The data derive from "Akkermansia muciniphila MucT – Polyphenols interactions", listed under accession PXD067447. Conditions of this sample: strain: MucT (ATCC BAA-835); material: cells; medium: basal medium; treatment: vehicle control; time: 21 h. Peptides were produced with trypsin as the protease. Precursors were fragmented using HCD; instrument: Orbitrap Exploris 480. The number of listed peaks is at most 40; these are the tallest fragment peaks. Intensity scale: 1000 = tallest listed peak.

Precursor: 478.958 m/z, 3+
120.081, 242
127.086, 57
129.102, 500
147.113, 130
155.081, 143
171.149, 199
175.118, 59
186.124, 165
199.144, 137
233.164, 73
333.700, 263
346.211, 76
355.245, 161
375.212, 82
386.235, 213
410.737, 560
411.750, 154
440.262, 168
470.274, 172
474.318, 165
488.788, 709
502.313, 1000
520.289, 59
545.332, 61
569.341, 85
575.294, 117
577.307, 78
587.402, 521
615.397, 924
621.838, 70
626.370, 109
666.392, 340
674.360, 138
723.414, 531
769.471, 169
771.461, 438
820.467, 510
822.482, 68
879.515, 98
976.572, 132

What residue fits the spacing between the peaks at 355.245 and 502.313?
The peaks are 147.068 apart, matching phenylalanine (F) with residue mass 147.068.

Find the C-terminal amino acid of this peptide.
Lysine (K).

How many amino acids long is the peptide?
It has 13 residues.

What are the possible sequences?
RVVFLPGPVSHVK, 0.99

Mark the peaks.
b_2-NH3++ 120.08
int. PG-CO 127.09
y_1-H2O+ 129.10
y_1+ 147.11
int. PG 155.08
int. VV-CO 171.15
int. VV 199.14
y_6++ 333.70
int. VVF 346.21
b_3+ 355.25
y_8++ 410.74
y_4+ 470.27
a_4+ 474.32
b_4+ 502.31
int. PVSHV 520.29
y_5+ 569.34
int. PGPVSH 575.29
a_5+ 587.40
b_5+ 615.40
y_6+ 666.39
y_7+ 723.41
b_7+ 769.47
y_8+ 820.47

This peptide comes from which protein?
AMP-dependent synthetase and ligase (Amuc_1720, B2UMI2), residues 89 to 101.

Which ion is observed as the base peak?
Peak at m/z 502.313, assigned b_4+: the first 4 residues (RVVF), charge 1+.

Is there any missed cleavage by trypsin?
1 skipped, after R1.